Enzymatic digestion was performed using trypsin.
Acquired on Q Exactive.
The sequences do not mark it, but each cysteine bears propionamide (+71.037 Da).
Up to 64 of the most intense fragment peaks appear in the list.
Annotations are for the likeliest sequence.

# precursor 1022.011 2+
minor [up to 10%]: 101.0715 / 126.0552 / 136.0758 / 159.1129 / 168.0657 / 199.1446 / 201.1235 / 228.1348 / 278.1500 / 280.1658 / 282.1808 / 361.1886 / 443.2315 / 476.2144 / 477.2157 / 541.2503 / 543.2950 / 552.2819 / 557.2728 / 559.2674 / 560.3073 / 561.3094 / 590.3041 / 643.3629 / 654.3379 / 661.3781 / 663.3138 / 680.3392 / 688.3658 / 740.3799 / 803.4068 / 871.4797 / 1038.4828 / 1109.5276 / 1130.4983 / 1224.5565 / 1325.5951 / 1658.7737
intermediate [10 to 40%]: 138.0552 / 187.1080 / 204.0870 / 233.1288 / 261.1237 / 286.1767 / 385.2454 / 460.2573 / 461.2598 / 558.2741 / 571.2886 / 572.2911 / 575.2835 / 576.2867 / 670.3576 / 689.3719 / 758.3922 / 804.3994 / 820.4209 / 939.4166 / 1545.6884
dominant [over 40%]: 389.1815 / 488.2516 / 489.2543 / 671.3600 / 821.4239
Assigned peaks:
552.2819 y4
680.3392 y5
939.4166 y8
1038.4828 y9
1109.5276 y10
1224.5565 y11
1325.5951 y12
663.3138 y12(2+)
1545.6884 y14
1658.7737 y15
187.1080 b2
286.1767 b3
385.2454 b4
159.1129 a2
101.0715 imm. Q
136.0758 imm. Y
Sequence: SVVVLGYTDAVGSDQYNQK (99%)
Modified residues: none; Formula: C89H139N23O32; Observed mass: 2042.007 Da; Residues whose order the peaks leave open: S1-V2, G6-Y7, G12-D14, Y16-K19